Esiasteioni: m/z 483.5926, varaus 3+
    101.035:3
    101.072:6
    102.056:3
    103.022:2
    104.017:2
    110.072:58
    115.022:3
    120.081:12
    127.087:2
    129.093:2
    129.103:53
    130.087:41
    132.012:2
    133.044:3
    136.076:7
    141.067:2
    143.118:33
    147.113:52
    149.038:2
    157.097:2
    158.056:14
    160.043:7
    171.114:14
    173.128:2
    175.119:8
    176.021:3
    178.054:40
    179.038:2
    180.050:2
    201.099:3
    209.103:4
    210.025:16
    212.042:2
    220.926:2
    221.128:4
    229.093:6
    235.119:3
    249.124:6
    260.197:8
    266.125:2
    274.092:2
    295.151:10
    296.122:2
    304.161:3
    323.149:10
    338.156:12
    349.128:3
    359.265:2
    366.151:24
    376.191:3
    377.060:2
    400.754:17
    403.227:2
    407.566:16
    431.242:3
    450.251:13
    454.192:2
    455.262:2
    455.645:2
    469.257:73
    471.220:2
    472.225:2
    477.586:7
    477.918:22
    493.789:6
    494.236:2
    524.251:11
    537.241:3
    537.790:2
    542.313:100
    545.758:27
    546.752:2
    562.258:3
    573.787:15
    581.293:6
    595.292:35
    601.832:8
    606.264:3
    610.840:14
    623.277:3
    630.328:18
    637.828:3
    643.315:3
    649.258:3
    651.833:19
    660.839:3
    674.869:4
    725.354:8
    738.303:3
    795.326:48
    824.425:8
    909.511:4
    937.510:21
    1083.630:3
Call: [Carbamyl]-GGAHPGEGRVEVLK - fairly confident
Calculated monoisotopic mass: 1447.7532 Da
Intensity explained: 55%
Cleavages seen: 9 of 13
Order not shown by the fragments: G6-E7, G8-E11
Interpreted peaks:
mz,ion
147.113,y1
260.197,y2
359.265,y3
400.754,y7²⁺
493.789,y9²⁺
1083.630,y10
542.313,y10²⁺
610.840,y11²⁺
407.566,y11³⁺
431.242,y12³⁺
674.869,y13²⁺
450.251,y13³⁺
101.035,b1
158.056,b2
229.093,b3
366.151,b4
545.758,b11²⁺
595.292,b12²⁺
651.833,b13²⁺
129.103,y1-H2O
130.087,y1-NH3
601.832,y11-H2O²⁺
472.225,b10-H2O²⁺
537.241,b11-NH3²⁺
643.315,b13-NH3²⁺
201.099,a3
338.156,a4
477.586,p-H2O³⁺
477.918,p-NH3³⁺
209.103,AH internal
235.119,HP internal
266.125,GAH internal
102.056,E immonium
110.072,H immonium

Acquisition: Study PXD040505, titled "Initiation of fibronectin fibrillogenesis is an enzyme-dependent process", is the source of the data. Organism(s): Homo sapiens. Protease for the digest: trypsin. The fragments were produced by HCD.